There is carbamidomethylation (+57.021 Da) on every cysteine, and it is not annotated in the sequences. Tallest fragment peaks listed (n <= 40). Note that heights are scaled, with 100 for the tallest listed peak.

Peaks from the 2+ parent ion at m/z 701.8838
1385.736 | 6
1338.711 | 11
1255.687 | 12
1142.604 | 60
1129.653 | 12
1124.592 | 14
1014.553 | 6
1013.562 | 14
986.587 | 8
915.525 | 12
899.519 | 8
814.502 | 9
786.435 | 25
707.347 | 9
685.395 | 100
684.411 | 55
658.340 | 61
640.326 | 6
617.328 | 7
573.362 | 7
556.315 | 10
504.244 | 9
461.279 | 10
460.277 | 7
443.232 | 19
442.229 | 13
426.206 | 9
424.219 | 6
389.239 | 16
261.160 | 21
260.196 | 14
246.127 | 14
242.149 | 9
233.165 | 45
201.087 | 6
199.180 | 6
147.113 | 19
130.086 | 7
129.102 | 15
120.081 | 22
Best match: FIENLKPGDLEK, 0.98
Mods: none; Monoisotopic mass: 1401.7504 Da; Matched intensity: 50%; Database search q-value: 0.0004; Precursor neutral mass: 1401.753 Da
Explained peaks:
1385.736 | 6 n/a
1338.711 | 11 n/a
1255.687 | 12 y(11)
1142.604 | 60 y(10)
1129.653 | 12 n/a
1124.592 | 14 y(10)-H2O
1014.553 | 6 n/a
1013.562 | 14 y(9)
986.587 | 8 n/a
915.525 | 12 n/a
899.519 | 8 y(8)
814.502 | 9 n/a
786.435 | 25 y(7)
707.347 | 9 n/a
685.395 | 100 n/a
684.411 | 55 n/a
658.340 | 61 y(6)
640.326 | 6 y(6)-H2O
617.328 | 7 b(5)
573.362 | 7 n/a
556.315 | 10 n/a
504.244 | 9 b(4)
461.279 | 10 n/a
460.277 | 7 n/a
443.232 | 19 n/a
442.229 | 13 n/a
426.206 | 9 n/a
424.219 | 6 n/a
389.239 | 16 y(3)
261.160 | 21 b(2)
260.196 | 14 n/a
246.127 | 14 n/a
242.149 | 9 n/a
233.165 | 45 a(2)
201.087 | 6 n/a
199.180 | 6 n/a
147.113 | 19 y(1)
130.086 | 7 y(1)-NH3
129.102 | 15 y(1)-H2O
120.081 | 22 immonium F

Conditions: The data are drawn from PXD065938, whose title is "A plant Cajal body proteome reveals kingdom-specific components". Species sampled: Nicotiana benthamiana. Sample conditions: material: leaf nuclear fractions and isolated Cajal bodies; extract: fluorescence-activated sorted nuclei and particles, crosslink reversed; method: label-free, Orbitrap Exploris 480, top20 HCD; pooled peak list. Enzyme used for proteolysis: trypsin. Fragment m/z values are singly charged equivalents where a charge could be assigned, and as recorded otherwise.